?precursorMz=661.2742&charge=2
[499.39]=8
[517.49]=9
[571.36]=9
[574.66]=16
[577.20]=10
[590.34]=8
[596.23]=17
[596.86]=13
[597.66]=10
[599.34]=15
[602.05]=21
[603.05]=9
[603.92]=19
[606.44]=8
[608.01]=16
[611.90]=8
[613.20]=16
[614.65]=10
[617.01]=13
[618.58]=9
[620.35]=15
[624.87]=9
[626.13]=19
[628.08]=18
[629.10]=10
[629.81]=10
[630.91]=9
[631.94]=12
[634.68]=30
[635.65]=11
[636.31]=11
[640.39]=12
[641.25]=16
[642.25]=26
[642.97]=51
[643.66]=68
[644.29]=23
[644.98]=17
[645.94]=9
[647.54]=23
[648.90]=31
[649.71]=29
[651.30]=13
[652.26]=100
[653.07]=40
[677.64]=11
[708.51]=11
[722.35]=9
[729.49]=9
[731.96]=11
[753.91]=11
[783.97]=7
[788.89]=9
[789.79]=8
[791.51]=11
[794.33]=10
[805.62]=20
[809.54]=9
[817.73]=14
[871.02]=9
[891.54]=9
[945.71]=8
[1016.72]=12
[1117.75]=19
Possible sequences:
#1 VQDSSPDSEATDA | confident
PTMs: none
Calculated mass: 1320.5317 Da
Bond coverage: 0 of 12
From protein: Nramp family protein (SmNramp1, D8S1L2)
Residues: 516-528
Measured neutral mass: 1320.534 Da
Order not fixed by the main ion series: V1-A13
Annotation: 499.39 = b5-H2O+, 596.23 = b6-H2O+, 652.26 = precursor-H2O++

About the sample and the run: The sample comes from Selaginella moellendorffii. Enzymatic digestion was performed using trypsin. Run on Orbitrap Fusion Lumos. Expect fragment mass errors of up to 0.5 m/z.